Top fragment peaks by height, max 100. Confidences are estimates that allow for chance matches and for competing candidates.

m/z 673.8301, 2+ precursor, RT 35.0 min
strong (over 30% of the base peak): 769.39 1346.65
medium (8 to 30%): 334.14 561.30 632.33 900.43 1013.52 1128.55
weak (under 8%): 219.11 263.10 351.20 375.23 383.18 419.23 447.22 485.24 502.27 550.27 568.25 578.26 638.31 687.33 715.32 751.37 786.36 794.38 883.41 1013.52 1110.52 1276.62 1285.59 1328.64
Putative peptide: AFDLMHAGESIR
Est. probability: 0.99
Elemental formula: C58H91N17O18S | Calculated mass: 1345.6449 Da | Matched intensity: 91% | Backbone bonds with an ion: 8 of 11 | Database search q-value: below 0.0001 | Species: Caulobacter vibrioides | Precursor neutral mass: 1345.646 Da
Marked peaks: 375.23 is y3; 561.30 is y5; 632.33 is y6; 769.39 is y7; 900.43 is y8; 1013.52 is y9; 1128.55 is y10; 638.31 is y11 2+; 219.11 is b2; 334.14 is b3; 447.22 is b4; 578.26 is b5; 715.32 is b6; 786.36 is b7; 883.41 is y8-NH3; 419.23 is a4; 550.27 is a5; 687.33 is a6; 1346.65 is p; 263.10 is int(FD)

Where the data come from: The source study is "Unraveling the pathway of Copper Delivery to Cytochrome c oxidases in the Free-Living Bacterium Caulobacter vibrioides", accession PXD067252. Taxon: Caulobacter vibrioides NA1000. Sample details: strain: NA1000; material: whole cells. enzyme=trypsin. Analysis was carried out on timsTOF Pro.